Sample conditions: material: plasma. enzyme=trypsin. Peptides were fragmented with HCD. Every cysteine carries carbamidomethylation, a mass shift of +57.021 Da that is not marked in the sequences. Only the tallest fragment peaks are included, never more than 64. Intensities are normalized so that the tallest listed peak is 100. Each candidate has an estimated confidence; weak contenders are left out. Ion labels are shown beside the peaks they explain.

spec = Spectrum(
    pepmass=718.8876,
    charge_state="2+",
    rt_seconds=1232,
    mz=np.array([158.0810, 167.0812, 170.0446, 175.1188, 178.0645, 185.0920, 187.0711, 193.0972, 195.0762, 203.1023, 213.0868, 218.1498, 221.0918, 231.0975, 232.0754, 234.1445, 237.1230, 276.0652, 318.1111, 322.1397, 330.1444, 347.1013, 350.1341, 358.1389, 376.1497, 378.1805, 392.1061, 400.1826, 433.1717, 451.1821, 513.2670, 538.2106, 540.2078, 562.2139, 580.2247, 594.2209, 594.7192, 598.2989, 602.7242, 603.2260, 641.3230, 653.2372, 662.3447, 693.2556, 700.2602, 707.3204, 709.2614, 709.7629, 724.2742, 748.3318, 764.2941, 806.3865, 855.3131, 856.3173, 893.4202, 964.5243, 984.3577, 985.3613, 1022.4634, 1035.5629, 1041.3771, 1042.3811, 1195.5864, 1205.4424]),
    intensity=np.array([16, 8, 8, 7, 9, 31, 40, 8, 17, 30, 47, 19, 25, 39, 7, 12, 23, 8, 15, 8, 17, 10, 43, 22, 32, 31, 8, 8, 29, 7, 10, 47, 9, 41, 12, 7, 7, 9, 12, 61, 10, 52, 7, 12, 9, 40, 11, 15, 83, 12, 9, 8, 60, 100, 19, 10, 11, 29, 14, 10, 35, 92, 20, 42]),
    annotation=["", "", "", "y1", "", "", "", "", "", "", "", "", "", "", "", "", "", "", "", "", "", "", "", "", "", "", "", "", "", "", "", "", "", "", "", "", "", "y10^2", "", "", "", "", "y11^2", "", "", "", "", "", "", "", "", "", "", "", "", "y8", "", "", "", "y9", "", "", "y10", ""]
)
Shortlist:
  LKCASLQKFGER (0.90)
PTMs: only the fixed ones
Molecular formula: C62H105N19O18S
Theoretical neutral mass: 1435.7606 Da
Intensity explained: 4%
Bonds covered: 5 of 11
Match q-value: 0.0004
Precursor neutral mass: 1435.761 Da
Stretches of unproven order: S5-E11
Probable co-eluting peptide: ETYGEMADCCAK, charge 2, m/z 717.77; its peaks: y2 218.1498, b2 231.0975, y3 378.1805, b4 451.1821, y4 538.2106, b5 580.2247, y5 653.2372, y6 724.2742, y7 855.3131, y8 984.3577, y9 1041.3771